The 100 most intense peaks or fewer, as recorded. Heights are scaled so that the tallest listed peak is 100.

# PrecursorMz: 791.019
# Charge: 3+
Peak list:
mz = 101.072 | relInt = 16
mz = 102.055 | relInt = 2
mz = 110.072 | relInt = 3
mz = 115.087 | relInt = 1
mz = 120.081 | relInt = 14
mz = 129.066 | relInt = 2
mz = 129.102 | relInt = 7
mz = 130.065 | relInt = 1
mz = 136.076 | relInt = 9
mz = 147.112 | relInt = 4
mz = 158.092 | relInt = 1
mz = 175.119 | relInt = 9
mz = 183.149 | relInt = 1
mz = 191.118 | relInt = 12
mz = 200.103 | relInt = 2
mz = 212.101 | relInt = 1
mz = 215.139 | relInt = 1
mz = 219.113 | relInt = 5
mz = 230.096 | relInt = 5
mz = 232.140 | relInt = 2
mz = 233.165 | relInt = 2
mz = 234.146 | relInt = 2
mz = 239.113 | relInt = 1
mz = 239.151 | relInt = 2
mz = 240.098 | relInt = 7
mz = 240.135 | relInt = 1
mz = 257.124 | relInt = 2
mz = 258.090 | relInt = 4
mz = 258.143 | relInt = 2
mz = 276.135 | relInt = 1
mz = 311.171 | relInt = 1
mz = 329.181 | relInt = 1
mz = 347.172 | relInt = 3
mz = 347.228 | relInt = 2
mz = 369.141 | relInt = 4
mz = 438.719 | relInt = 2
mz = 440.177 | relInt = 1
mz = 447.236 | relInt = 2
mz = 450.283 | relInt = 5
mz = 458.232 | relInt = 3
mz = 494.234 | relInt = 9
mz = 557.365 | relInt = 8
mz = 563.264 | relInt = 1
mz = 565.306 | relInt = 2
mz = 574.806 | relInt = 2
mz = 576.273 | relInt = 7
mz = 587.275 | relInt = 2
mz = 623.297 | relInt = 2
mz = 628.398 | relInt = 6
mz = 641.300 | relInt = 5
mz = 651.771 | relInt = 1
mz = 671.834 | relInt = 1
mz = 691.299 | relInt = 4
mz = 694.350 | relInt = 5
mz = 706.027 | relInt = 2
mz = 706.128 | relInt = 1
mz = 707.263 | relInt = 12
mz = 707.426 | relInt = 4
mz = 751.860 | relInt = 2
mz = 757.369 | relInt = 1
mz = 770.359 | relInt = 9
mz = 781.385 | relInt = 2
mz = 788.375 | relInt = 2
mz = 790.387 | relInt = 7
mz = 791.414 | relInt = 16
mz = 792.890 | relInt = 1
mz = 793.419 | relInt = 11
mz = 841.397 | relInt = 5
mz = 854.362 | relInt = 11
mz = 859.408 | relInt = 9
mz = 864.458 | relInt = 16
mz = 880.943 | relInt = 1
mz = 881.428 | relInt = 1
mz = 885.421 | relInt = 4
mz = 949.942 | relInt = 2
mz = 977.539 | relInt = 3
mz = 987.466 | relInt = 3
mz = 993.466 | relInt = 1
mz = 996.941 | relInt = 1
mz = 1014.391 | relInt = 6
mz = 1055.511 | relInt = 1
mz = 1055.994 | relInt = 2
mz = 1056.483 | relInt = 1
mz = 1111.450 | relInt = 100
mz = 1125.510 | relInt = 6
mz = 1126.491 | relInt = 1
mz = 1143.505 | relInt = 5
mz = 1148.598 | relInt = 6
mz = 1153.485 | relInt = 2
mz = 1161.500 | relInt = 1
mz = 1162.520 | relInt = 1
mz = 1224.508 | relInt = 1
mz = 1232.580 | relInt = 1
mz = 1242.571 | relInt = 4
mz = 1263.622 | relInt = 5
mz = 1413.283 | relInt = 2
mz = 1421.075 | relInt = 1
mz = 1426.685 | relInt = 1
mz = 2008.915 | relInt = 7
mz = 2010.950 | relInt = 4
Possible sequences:
#1 EQVHFFAQSSVPC[Carbamidomethyl]YDENTGR: 99%
Formula: C102H147N29O35S
Calculated monoisotopic mass: 2370.0335 Da
Explained intensity: 55%
Bonds covered: 12 of 19
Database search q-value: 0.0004
Organism: Trypanosoma brucei
Assignments: 101.072 (imm(Q)) | 102.055 (a1) | 110.072 (imm(H)) | 120.081 (imm(F)) | 136.076 (imm(Y)) | 158.092 (y1-NH3) | 175.119 (y1) | 191.118 (internal FA-CO) | 200.103 (internal AQ) | 219.113 (internal FA) | 230.096 (internal PC[Carbamidomethyl]-CO) | 232.140 (y2) | 240.098 (b2-H2O) | 258.090 (internal PC[Carbamidomethyl]) | 329.181 (a3) | 347.172 (internal FAQ) | 494.234 (b4) | 576.273 (y5) | 623.297 (b5-H2O) | 641.300 (b5) | 691.299 (y6) | 770.359 (b6-H2O) | 788.375 (b6) | 841.397 (b7-H2O) | 854.362 (y7) | 859.408 (b7) | 987.466 (b8) | 1014.391 (y8) | 1111.450 (y9)

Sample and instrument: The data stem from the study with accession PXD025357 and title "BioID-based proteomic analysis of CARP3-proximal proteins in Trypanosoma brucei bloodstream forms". The specimen is from Trypanosoma brucei. Recorded for this sample: material: cells; time: bloodstream form. Proteins were subjected to digestion with trypsin. The peptides were measured on Q Exactive. Fragment peaks have been charge-reduced to 1+ wherever their charge could be determined.